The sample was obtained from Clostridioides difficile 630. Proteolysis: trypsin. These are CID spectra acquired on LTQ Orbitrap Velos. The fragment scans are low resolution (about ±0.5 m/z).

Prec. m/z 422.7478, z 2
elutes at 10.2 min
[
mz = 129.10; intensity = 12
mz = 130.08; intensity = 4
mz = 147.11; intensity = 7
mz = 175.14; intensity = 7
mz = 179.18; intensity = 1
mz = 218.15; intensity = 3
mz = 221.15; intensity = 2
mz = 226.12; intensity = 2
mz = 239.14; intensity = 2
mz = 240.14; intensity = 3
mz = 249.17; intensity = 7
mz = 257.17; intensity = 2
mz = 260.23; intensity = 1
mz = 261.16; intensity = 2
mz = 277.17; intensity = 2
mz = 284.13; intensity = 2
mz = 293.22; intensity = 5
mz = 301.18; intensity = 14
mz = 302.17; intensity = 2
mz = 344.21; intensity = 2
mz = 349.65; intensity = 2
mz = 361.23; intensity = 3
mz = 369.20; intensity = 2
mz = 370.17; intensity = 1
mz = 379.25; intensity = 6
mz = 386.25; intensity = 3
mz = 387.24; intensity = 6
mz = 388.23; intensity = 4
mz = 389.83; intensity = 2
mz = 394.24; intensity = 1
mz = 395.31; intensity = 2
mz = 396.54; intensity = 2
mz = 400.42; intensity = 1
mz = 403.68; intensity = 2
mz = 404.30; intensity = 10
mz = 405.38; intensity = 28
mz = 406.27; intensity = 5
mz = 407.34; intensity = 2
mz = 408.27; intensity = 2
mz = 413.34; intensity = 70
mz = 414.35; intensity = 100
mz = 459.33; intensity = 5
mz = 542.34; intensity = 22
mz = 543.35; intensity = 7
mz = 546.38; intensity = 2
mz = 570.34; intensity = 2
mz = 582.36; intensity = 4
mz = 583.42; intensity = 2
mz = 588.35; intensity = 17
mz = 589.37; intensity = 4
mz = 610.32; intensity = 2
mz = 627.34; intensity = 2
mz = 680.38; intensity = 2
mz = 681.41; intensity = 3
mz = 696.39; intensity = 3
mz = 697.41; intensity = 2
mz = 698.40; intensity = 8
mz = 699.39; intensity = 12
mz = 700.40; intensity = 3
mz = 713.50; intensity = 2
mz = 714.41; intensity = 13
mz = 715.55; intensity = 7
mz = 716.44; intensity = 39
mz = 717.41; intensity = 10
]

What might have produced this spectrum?
KQELQAK (confidence 99%)

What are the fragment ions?
147.11 is y1 +K, 218.15 is y2 +A, 459.33 is y4 +LQ, 588.35 is y5 +E, 716.44 is y6 +Q, 386.25 is b3 +KQE, 698.40 is b6 +LQA, 129.10 is y1-H2O, 699.39 is y6-NH3, 239.14 is b2-H2O, 240.14 is b2-NH3, 610.32 is b5-NH3, 681.41 is b6-NH3, 413.34 is precursor-H2O^2, 589.37 is y5+i, 700.40 is y6-NH3+i, 717.41 is y6+i

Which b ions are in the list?
b3 and b6.

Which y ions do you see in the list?
y1, y2, y4, y5 and y6.